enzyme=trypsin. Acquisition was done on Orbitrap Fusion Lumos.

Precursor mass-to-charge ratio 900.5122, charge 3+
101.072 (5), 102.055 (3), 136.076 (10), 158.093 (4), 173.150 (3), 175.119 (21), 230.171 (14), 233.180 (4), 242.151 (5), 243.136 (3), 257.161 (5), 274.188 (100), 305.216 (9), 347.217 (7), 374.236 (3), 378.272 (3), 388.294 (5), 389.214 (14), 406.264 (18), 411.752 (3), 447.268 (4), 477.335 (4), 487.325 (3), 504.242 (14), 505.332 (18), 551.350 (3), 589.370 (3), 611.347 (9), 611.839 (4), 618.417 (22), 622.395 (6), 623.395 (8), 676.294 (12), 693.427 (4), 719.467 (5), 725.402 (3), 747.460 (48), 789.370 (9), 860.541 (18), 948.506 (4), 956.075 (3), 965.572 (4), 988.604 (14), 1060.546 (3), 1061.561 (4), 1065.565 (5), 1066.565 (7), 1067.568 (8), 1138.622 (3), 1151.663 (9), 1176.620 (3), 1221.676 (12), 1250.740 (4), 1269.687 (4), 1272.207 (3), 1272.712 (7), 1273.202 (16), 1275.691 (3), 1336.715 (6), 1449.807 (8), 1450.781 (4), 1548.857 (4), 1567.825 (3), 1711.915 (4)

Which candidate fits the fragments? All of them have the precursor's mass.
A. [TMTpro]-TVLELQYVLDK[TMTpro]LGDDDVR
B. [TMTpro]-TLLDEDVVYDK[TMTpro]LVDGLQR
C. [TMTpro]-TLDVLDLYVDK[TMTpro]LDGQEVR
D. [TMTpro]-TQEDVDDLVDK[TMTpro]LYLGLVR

Choice A ([TMTpro]-TVLELQYVLDK[TMTpro]LGDDDVR). Match counts for b and y ions: 22 for A, 3 for B, 3 for C and 3 for D.

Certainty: secure
Assignments: 101.072: Imm-Q, 102.055: Imm-E, 136.076: Imm-Y, 158.093: y1-NH3, 175.119: y1, 242.151: int(LQ), 243.136: int(LE), 257.161: y2-NH3, 274.188: y2, 305.216: whole tag, 378.272: a1, 389.214: y3, 406.264: b1, 477.335: a2, 487.325: b2-H2O, 504.242: y4, 505.332: b2, 611.347: y8++, 618.417: b3, 676.294: y6, 719.467: a4, 725.402: y10++, 747.460: b4, 789.370: y7, 860.541: b5, 956.075: b11++, 988.604: b6, 1138.622: y17-H2O++, 1151.663: b7, 1221.676: y8, 1250.740: b8, 1336.715: y9, 1449.807: y10, 1548.857: y11, 1711.915: y12